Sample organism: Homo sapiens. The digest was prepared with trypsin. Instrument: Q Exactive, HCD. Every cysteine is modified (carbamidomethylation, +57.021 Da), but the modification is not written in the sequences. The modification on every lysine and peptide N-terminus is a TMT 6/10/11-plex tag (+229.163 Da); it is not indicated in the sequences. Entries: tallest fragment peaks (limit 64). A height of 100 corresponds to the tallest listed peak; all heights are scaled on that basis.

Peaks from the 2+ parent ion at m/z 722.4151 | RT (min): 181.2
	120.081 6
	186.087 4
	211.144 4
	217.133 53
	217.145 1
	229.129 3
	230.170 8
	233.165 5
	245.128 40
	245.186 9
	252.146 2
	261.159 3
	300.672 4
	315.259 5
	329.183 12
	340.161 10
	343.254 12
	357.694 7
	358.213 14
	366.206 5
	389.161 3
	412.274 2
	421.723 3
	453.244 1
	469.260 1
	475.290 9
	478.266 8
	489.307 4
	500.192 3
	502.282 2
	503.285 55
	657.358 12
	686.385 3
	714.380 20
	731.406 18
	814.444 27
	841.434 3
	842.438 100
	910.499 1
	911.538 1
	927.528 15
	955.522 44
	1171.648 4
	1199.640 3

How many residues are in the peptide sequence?
11 residues in total.

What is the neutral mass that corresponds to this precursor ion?
1442.816 Da, calculated as (m/z − 1.00728) × 2.

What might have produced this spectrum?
{"LCPGGQLPFLL": "99%"}

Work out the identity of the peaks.
842.438	b(6)
503.285	b(2)
217.133	PF-CO internal
955.522	b(7)
245.128	PF internal
814.444	a(6)
714.380	b(5)
927.528	a(7)
358.213	LPF internal
343.254	b(1)
657.358	b(4)
340.161	PGGQ internal
245.186	y(2)
475.290	a(2)
230.170	cleaved tag
120.081	imm F
233.165	FL-CO internal
315.259	a(1)
1171.648	a(9)
489.307	y(4)
186.087	GQ internal
211.144	LP internal
686.385	a(5)
261.159	FL internal
1199.640	b(9)
453.244	PGGQL internal

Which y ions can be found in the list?
y2 and y4.

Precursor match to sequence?
Calc. m/z 722.4152, error -0.1 ppm.

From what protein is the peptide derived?
Chloride intracellular channel protein 1 (CLIC1, O00299), residues 58 to 68.

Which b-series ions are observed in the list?
b1, b2, b4, b5, b6, b7 and b9.